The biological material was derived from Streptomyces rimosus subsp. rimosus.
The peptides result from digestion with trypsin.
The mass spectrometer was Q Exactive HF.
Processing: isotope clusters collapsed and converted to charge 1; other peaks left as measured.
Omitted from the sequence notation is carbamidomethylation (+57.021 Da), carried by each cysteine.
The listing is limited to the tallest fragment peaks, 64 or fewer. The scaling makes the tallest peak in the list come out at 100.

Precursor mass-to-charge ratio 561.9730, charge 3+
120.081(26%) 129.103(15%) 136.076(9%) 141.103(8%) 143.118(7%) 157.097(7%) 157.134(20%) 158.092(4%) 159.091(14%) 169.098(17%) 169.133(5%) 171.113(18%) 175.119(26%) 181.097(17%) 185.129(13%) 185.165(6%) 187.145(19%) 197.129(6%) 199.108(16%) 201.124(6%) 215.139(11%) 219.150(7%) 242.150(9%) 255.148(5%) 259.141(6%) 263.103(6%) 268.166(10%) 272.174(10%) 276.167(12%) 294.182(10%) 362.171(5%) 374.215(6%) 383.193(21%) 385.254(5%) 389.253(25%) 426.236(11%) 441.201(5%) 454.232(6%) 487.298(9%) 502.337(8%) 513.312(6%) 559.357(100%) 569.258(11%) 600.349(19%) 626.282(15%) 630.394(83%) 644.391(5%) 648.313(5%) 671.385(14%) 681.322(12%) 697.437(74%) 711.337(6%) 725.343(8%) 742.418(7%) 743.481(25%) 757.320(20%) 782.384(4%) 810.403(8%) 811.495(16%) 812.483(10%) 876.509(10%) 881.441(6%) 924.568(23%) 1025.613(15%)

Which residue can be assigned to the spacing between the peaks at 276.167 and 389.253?
Delta = 113.086; match: leucine or isoleucine (L/I) (residue mass 113.084).

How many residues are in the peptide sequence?
The peptide has 17 residues.

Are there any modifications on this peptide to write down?
No, nothing to report.

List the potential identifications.
LAPAVDADGMLAGILTR, near certain, 99%

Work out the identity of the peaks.
y5 (559.36), y6 (630.39), y1 (175.12), y7 (743.48), y3 (389.25), int(PAVD) (383.19), a2 (157.13), b2 (185.13), y2 (276.17), int(PAVDAD) (569.26), int(PAV) (268.17), int(LAG) (242.15), b9 (810.40), y4 (502.34), int(PAVDA) (454.23), y2-NH3 (259.14), y1-NH3 (158.09)

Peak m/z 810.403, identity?
That's b9 at m/z 810.403, in other words the first 9 residues (LAPAVDADG), charge 1+.

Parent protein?
GMP reductase (guaB3, A0ABY3ZAC7), residues 180 to 196.

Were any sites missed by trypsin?
None.

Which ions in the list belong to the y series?
y1, y2, y3, y4, y5, y6 and y7.